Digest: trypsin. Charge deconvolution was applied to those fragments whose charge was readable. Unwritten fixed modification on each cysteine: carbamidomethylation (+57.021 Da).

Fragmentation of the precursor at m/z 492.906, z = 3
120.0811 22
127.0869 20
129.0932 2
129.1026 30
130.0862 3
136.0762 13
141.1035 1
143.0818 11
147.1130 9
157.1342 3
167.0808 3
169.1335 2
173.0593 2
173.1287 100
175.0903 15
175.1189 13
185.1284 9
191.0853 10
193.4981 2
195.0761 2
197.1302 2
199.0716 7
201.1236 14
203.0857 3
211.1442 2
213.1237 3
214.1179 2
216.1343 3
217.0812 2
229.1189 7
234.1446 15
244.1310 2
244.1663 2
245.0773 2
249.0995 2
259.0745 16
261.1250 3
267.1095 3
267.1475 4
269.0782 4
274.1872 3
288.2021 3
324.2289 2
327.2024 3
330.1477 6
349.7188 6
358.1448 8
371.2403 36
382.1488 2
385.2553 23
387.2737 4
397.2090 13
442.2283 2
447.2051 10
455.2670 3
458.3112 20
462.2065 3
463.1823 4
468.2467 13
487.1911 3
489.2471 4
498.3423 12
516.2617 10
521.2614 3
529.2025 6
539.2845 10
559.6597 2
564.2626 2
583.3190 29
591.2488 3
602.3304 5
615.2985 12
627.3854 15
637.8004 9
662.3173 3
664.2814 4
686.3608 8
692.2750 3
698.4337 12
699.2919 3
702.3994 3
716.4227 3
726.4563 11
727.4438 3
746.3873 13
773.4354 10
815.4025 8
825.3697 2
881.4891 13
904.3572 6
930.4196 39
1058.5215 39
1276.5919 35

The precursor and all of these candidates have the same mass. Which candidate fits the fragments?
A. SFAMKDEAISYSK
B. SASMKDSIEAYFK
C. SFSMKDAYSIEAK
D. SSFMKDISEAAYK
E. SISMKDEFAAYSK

E; SISMKDEFAAYSK.

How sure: 99%
Assigned peaks:
120.0811 immonium F
129.1026 y1-H2O
130.0862 y1-NH3
136.0762 immonium Y
147.1130 y1
173.1287 a2
201.1236 b2
216.1343 y2-H2O
234.1446 y2
397.2090 y3
462.2065 int SMKD
463.1823 int DEFA
468.2467 y4
539.2845 y5
662.3173 b6
686.3608 y6
815.4025 y7
930.4196 y8
1058.5215 y9
1276.5919 y11